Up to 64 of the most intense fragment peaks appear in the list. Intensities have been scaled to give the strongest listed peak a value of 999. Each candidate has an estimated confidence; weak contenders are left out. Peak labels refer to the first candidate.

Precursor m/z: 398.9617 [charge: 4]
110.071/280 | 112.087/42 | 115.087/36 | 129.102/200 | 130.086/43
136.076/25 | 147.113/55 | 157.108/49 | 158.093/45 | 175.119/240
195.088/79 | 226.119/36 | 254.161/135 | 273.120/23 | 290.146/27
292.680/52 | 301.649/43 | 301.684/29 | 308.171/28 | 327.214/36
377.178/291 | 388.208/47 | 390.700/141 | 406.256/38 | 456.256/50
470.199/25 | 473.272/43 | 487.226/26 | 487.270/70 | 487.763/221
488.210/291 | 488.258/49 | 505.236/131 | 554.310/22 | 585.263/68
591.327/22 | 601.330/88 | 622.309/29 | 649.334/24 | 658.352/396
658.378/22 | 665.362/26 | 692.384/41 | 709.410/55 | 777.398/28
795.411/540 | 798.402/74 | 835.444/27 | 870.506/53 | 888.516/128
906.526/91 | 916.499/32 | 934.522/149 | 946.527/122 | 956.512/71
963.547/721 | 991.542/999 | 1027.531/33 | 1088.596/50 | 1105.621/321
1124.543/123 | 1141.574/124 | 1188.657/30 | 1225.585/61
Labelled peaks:
- y1+ +R, 175.119
- y2+ +D, 290.146
- y3+ +S, 377.178
- y4+ +Q, 505.236
- y5++ +P, 301.649
- y10+, 1141.574
- b2+ +RP, 254.161
- b6+, 709.410
- b8+ +PQ, 934.522
- b9+ +G, 991.542
- b10+ +P, 1088.596
- y1-H2O+, 157.108
- y1-NH3+, 158.093
- y2-NH3+, 273.120
- y4-H2O+, 487.226
- y4-NH3+, 488.210
- y5-NH3+, 585.263
- y10-NH3+, 1124.543
- y11-NH3+, 1225.585
- b6-NH3+, 692.384
- b9-H2O++, 487.270
- b9-NH3++, 487.763
- a8+, 906.526
- a9+, 963.547
- int PQ, 226.119
- int PTTR, 456.256
- imm R-NH3, 112.087
Best candidate: RPPTTRPQGPQSDR, confident, 99%
Elemental formula: C65H109N25O22; Mass error: -0.1 ppm; Intensity explained: 56%; Cleavages seen: 9 of 13; Neutral mass: 1591.818 Da; Order taken from the database: R1-P2, P3-T4, T5-R6, P7-Q8

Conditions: The protease used was trypsin. Which instrument? Orbitrap Exploris 480.